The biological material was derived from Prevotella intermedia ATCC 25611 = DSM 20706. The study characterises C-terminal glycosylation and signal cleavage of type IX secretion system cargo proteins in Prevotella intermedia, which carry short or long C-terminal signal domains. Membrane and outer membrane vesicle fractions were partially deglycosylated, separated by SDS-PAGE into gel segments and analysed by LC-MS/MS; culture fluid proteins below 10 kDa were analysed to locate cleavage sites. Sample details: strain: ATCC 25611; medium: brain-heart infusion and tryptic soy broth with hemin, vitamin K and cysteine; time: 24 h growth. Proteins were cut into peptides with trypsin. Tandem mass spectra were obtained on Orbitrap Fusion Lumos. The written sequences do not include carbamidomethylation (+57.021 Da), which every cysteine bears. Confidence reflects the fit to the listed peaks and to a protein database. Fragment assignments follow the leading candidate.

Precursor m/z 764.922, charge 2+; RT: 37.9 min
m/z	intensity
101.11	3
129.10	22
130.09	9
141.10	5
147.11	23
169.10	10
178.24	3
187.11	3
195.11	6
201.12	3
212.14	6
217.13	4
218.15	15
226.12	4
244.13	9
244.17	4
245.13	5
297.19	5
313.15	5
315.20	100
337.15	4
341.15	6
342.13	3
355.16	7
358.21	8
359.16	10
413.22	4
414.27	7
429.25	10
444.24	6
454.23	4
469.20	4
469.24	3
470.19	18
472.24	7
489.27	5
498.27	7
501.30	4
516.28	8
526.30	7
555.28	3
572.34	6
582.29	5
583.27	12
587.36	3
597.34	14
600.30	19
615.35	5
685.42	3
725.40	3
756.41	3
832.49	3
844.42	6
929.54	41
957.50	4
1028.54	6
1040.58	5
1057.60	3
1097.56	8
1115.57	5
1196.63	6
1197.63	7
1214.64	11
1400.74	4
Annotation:
mz,ion
147.11,y1
218.15,y2
315.20,y3
414.27,y4
501.30,y5
572.34,y6
685.42,y7
832.49,y8
929.54,y9
1057.60,y10
1400.74,y13
244.13,b2
359.16,b3
472.24,b4
600.30,b5
844.42,b7
957.50,b8
1028.54,b9
1115.57,b10
1214.64,b11
129.10,y1-H2O
130.09,y1-NH3
201.12,y2-NH3
297.19,y3-H2O
1040.58,y10-NH3
226.12,b2-H2O
341.15,b3-H2O
342.13,b3-NH3
454.23,b4-H2O
582.29,b5-H2O
583.27,b5-NH3
1097.56,b10-H2O
1196.63,b11-H2O
101.11,a1
444.24,a4
756.41,prec-NH3++
141.10,internal-PA-CO
169.10,internal-PA
187.11,internal-SV
217.13,internal-PF-CO
245.13,internal-PF
358.21,internal-PFL
429.25,internal-PFLA
516.28,internal-PFLAS
615.35,internal-PFLASV
1197.63,b11-H2O isotope
Top candidate: KDDLQPFLASVPAK
Match confidence: 0.99
Chemical formula: C70H113N17O21; Backbone bonds with an ion: 13 of 13; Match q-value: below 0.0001